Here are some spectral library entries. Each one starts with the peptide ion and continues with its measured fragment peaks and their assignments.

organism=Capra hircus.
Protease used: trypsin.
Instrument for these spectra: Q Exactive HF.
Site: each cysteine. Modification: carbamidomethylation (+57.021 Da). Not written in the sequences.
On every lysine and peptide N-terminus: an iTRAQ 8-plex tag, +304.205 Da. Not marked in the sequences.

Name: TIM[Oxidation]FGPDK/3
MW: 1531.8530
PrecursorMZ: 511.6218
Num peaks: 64
101.071 80
104.053 156 immonium M
110.071 896
127.087 225
129.102 109
136.075 133
139.086 103
141.091 168
141.103 90
143.104 110
145.101 241
147.109 353
149.117 106
153.107 316
155.081 118
159.104 163
163.112 136
165.118 95
175.119 258
183.077 88
185.092 79
201.182 433
203.183 354
205.190 144
213.088 163
219.192 301
221.194 282
223.201 123
230.115 75
237.171 85
251.170 151
267.116 83
305.208 307 cleaved tag
323.218 80
324.686 95
332.200 251 y3++
333.691 86
360.248 89
361.228 264
362.226 147
388.244 600
389.741 91
405.259 75
406.256 714 b1+
418.205 170
418.292 78
436.249 437
440.277 179
451.314 642 y1+
473.339 105
475.313 108
491.348 132 a2+
501.331 287 b2-H2O+
519.340 999 b2+
533.230 76
566.344 452 y2+
567.285 335
602.377 234 b3-CH4SO+
604.260 213
663.393 285 y3+
666.375 404 b3+
680.369 118
720.414 141 y4+
741.328 143
ID confidence: 0.99

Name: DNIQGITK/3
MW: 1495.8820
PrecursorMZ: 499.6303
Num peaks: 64
101.071 216 immonium Q
102.055 48
110.071 42
129.103 39
130.087 27
133.043 24
136.076 59
139.086 52
141.092 65
143.103 74
143.118 98
145.100 105
147.109 128
149.116 58
153.107 193
157.097 36
159.104 49
163.112 48
165.118 24
168.077 24
175.119 24
181.620 35
183.114 27
186.087 37 QG internal
201.180 259
203.184 190
205.190 126
219.191 165
221.194 143
223.201 88
233.131 24
276.684 37 y2++
292.670 32
301.674 27
305.208 122 cleaved tag
322.235 44
323.221 28
334.181 23
418.291 32
419.245 29
420.235 352 b1+
451.313 330 y1+
489.260 29
506.282 116 a2+
508.336 37
516.266 30 b2-H2O+
517.252 39 b2-NH3+
533.274 62
534.277 999 b2+
540.295 23
547.336 22
548.335 28
552.361 282 y2+
566.342 23
619.367 130 a3+
646.369 24
647.360 199 b3+
694.436 85
722.465 92 y4+
775.417 69 b4+
776.431 26
815.415 26 b5-NH3+
832.440 134 b5+
833.475 35
ID confidence: 0.99

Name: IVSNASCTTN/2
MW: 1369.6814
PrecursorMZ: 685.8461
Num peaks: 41
110.071 103
133.043 252 immonium C(cam)
133.061 469 y1+
141.093 155
142.800 72
145.100 179
147.109 82
159.103 85
171.077 132
171.382 122
171.563 91
185.092 118 TT-H2O internal
202.082 136 SN internal
203.103 119 TT internal
203.184 151
217.083 161 y2-NH3+
219.193 107
221.194 88
227.411 146
227.438 131
234.109 305 y2+
305.209 281 cleaved tag
325.113 71
349.682 68
350.720 70
384.787 66
390.297 80 a1+
395.239 204
418.293 999 b1+
429.748 85
455.753 102
517.362 544 b2+
586.382 124 b3-H2O+
604.393 149 b3+
652.580 80
718.434 537 b4+
761.458 71
789.474 242 b5+
858.500 141 b6-H2O+
876.512 158 b6+
945.559 91
ID confidence: 0.99

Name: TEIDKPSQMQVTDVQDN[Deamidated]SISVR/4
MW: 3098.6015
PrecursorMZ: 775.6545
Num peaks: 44
101.071 507 immonium Q
104.052 218 immonium M
110.071 663
139.087 248
141.092 405
145.100 334
147.109 467
159.105 313
163.111 272
171.146 171
171.182 220
175.120 493 y1+
193.238 181
201.182 928
203.184 829
205.190 359
217.082 208
219.192 469
221.194 424
223.202 297
227.421 660
280.801 177
305.208 575
313.147 257
323.217 242
418.292 184
451.314 325
535.300 242 b2+
561.337 439 y5+
598.356 999 b5++
676.363 363 y6+
699.408 211
745.427 242 b8-H2O++
754.431 507 b8++
754.922 273
762.434 222
763.409 385 b4+
791.390 378 y7+
819.930 344
883.977 233 b10++
919.457 435 y8+
1033.021 195 b13-NH3++
1234.592 225 y11+
1597.747 184
ID confidence: 0.98